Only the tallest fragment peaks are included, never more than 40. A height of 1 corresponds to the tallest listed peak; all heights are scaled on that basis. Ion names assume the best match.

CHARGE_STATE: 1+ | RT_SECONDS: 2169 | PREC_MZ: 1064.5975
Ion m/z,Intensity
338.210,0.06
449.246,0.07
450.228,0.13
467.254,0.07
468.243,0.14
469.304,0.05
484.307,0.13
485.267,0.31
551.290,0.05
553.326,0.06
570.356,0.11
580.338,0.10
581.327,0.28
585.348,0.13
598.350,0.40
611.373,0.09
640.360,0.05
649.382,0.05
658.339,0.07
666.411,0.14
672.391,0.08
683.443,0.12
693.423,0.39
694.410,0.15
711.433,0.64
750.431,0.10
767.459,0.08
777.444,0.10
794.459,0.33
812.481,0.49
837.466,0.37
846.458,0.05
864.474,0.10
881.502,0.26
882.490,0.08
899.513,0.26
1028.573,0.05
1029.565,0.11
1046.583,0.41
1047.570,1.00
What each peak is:
580.34: y5
837.47: y7
485.27: b4
598.35: b5
711.43: b6
812.48: b7
899.51: b8
468.24: b4-NH3
581.33: b5-NH3
693.42: b6-H2O
694.41: b6-NH3
881.50: b8-H2O
882.49: b8-NH3
570.36: a5
683.44: a6
1046.58: parent-H2O
1047.57: parent-NH3
484.31: internal KELL
Interpretation: QVKELLTSF
How sure: 99%
Formula: C49H81N11O15
Monoisotopic mass: 1063.5914 Da
Matched intensity: 74%
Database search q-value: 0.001
Protein: Splicing factor U2AF 65 kDa subunit (U2AF2, P26368)
Residues: 274-282
Measured neutral mass: 1063.590 Da

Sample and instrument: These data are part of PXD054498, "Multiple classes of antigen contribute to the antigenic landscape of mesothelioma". The sample was prepared from Homo sapiens. Experimental condition: material: pleural effusion cells; clinical group: epithelioid malignant pleural mesothelioma; extract: HLA class I peptides (W6/32 immunoprecipitation). The peptides went into the measurement without being digested by a protease. MS/MS acquired on Bruker Daltonics timsTOF series.